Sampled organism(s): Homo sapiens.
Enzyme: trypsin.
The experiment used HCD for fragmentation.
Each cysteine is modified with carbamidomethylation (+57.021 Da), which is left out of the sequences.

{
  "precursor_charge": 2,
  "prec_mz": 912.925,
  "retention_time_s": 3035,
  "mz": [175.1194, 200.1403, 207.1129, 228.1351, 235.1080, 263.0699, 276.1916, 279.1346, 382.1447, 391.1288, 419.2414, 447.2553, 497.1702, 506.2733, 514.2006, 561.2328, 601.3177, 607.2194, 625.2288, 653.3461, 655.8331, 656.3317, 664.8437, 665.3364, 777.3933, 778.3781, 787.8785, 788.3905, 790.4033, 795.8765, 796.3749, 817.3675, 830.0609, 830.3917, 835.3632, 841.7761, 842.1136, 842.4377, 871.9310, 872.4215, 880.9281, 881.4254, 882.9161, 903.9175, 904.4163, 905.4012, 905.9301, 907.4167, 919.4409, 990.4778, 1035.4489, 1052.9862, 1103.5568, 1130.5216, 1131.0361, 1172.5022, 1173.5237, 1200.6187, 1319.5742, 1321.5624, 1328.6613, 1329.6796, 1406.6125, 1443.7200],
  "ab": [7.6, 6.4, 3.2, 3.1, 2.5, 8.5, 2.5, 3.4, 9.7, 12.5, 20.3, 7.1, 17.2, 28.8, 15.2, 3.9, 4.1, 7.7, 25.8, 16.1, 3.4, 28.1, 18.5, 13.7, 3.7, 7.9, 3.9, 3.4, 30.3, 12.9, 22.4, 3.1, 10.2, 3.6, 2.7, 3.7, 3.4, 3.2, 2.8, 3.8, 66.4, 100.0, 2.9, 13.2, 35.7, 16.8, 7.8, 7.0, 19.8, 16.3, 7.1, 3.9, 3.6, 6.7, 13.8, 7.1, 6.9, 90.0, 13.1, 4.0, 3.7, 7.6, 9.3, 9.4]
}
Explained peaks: [(175.1194, "y1 +R"), (419.2414, "y3 +PF"), (506.2733, "y4 +S"), (653.3461, "y5 +F"), (790.4033, "y6 +H"), (919.4409, "y7 +E"), (990.4778, "y8 +A"), (1103.5568, "y9 +L"), (1200.6187, "y10 +P"), (1328.6613, "y11 +Q"), (664.8437, "y11 2+"), (1443.7200, "y12 +D"), (795.8765, "y13 2+ +M(ox)"), (235.1080, "b2 +SF"), (382.1447, "b3 +M(ox)"), (497.1702, "b4 +D"), (625.2288, "b5 +Q"), (835.3632, "b7 +PL"), (1035.4489, "b9 +AE"), (1172.5022, "b10 +H"), (1319.5742, "b11 +F"), (1406.6125, "b12 +S"), (655.8331, "y11-H2O 2+"), (656.3317, "y11-NH3 2+"), (561.2328, "b5-CH4SO"), (607.2194, "b5-H2O"), (817.3675, "b7-H2O"), (207.1129, "a2"), (880.9281, "precursor-CH4SO 2+"), (903.9175, "precursor-H2O 2+"), (904.4163, "precursor-NH3 2+"), (263.0699, "int M(ox)D"), (391.1288, "int M(ox)DQ"), (796.3749, "y13 2+ iso1"), (881.4254, "precursor-CH4SO 2+ iso1")]
Candidate: SFM(ox)DQPLAEHFSPFR
Confidence in the match: secure
Modifications: oxidation on M3
Explained intensity: 79%
Bonds covered: 12 of 14
Protein match: S-phase kinase-associated protein 2 (SKP2, Q13309)
Protein positions: 168-182